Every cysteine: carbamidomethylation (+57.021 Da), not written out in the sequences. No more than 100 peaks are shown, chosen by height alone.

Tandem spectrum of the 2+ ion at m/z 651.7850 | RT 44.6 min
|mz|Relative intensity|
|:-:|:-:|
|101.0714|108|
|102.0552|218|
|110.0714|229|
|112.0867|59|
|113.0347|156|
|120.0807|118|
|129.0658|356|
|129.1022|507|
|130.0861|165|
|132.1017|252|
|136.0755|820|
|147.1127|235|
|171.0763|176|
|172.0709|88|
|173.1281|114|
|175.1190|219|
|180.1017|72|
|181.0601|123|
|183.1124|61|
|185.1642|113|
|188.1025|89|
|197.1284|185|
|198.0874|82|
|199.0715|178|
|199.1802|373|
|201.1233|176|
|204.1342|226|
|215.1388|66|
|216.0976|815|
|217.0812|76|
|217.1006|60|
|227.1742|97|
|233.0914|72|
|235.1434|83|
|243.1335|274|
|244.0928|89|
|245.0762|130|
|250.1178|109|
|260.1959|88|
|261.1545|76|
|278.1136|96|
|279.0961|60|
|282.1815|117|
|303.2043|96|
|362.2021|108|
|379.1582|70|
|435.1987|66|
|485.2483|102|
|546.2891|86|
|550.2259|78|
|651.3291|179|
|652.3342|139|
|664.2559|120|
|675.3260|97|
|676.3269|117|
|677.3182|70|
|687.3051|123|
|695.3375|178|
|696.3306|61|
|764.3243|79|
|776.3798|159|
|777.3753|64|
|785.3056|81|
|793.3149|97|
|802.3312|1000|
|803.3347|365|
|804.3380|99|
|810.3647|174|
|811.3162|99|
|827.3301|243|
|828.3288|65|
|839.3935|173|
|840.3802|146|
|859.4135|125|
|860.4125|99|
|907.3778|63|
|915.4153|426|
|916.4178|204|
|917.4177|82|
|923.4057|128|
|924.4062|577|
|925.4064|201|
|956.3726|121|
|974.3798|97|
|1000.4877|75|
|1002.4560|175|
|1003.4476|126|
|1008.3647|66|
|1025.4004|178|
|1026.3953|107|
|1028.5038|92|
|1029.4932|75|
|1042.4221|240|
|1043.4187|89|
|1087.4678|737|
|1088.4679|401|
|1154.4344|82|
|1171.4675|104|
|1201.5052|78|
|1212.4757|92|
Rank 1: TNYNDRYDEI
Reliability: 0.99
Formula: C55H79N15O22
Precursor error: +2.3 ppm
Explained intensity: 37%
From protein: Large ribosomal subunit protein eL8 (RPL7A, P62424)
Position in protein: 224-233
Termini: one end was not made by the enzyme
Annotation: immonium E = 102.0552, immonium R-NH3 = 112.0867, y1 = 132.1017, immonium Y = 136.0755, a2 = 188.1025, b2-H2O = 198.0874, b2-NH3 = 199.0715, b2 = 216.0976, b2 isotope = 217.1006, y2-H2O = 243.1335, b3 = 379.1582, internal DRY = 435.1987, internal DRYD = 550.2259, y5-H2O = 677.3182, y5 = 695.3375, b6 = 764.3243, y6 = 810.3647, y7-NH3 = 907.3778, y7 = 924.4062, y7 isotope = 925.4064, b8-NH3 = 1025.4004, b8-NH3 isotope = 1026.3953, b8 = 1042.4221, b8 isotope = 1043.4187, y8 = 1087.4678, y8 isotope = 1088.4679, b9-NH3 = 1154.4344, b9 = 1171.4675, y9 = 1201.5052

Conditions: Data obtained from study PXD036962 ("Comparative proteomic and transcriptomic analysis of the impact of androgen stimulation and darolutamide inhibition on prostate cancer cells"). The sample was obtained from Homo sapiens. The sample: strain: VCaP; material: prostate cancer cell line. Proteolysis was carried out with trypsin. Recorded with HCD fragmentation (instrument: Q Exactive Plus).